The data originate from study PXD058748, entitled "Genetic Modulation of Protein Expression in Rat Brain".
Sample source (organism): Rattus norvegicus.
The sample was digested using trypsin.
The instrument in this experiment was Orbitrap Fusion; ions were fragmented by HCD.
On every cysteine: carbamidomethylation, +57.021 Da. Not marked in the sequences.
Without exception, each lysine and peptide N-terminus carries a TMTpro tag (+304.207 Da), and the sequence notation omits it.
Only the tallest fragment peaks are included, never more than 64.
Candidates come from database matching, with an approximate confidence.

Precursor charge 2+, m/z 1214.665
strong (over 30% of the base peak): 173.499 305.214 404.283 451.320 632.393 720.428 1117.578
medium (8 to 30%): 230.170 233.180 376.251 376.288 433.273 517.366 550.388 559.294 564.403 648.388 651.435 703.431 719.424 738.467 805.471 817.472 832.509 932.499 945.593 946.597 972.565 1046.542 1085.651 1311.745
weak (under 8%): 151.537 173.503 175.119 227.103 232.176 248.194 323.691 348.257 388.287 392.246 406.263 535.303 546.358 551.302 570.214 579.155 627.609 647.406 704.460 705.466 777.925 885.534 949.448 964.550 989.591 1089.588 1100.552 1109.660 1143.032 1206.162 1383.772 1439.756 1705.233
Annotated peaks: y1 = 451.320, b3 = 632.393, b8 = 1117.578, b1 = 404.283, intact tag = 305.214, a1 = 376.288, y9 = 1311.745, b7 = 1046.542, b2 = 517.366, y4 = 738.467, y2 = 550.388, b6 = 932.499, y6 = 972.565, y3 = 651.435, b4 = 703.431, y7 = 1085.651, b5 = 817.472, PE internal = 227.103, y5 = 885.534, b8-NH3 = 1100.552, a8 = 1089.588
Best hit: VLDANDNAPEISFSTVK
Estimated probability: 99%
Other candidates: none found
Mods: only the fixed ones; Formula: C95[13C]14H176N22[15N]4O35; Monoisotopic mass: 2427.3143 Da; Observed mass: 2427.315 Da; Residues the ladder does not order: P9-E10